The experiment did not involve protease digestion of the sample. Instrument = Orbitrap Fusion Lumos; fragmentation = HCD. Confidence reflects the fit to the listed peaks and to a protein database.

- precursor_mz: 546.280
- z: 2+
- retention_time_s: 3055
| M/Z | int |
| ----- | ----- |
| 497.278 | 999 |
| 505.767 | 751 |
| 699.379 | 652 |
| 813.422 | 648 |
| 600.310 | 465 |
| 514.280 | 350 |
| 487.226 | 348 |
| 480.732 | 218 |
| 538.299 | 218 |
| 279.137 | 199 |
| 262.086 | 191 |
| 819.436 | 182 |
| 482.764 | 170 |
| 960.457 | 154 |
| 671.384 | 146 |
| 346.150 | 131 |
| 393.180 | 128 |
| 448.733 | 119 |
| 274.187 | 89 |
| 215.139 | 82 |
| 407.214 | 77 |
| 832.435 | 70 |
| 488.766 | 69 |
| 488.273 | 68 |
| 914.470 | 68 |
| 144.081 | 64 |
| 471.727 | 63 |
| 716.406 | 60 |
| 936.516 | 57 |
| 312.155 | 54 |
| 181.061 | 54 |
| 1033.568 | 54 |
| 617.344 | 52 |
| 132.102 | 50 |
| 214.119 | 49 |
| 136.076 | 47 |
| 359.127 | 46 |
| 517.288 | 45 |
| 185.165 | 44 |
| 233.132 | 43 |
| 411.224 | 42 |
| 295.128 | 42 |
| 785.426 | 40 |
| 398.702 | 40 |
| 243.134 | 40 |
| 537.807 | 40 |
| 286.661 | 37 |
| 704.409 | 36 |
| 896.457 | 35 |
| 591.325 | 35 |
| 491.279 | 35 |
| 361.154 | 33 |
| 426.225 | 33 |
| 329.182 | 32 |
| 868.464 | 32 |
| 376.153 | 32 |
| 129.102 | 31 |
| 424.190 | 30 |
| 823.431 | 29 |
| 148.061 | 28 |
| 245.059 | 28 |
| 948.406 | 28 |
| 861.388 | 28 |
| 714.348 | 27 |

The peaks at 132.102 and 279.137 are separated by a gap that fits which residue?
Between the peaks lies a gap of 147.035, matching methionine (M) with oxidation, for which the residue mass is 147.035.

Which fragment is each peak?
132.102 (y_1+) | 215.139 (y_2-CH4SO+) | 279.137 (y_2+) | 329.182 (y_3-CH4SO+) | 361.154 (int. VNM(ox)) | 376.153 (y_3-NH3+) | 393.180 (y_3+) | 398.702 (b_7-NH3++) | 407.214 (b_7++) | 471.727 (b_8-H2O++) | 480.732 (b_8++) | 487.226 (b_4+) | 514.280 (precursor-CH4SO++) | 600.310 (b_5+) | 671.384 (a_6+) | 699.379 (b_6+) | 785.426 (a_7+) | 813.422 (b_7+) | 896.457 (b_8-CH4SO+) | 960.457 (b_8+)

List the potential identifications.
TRNDIVNM(ox)L
Match probability: 0.99
Probable co-eluting peptide: RLASYLDRV [z=2] - 274.187 (y_2+) | 591.325 (b_5+) | 704.409 (b_6+) | 819.436 (b_7+) | 823.431 (y_7+) | 936.516 (y_8+)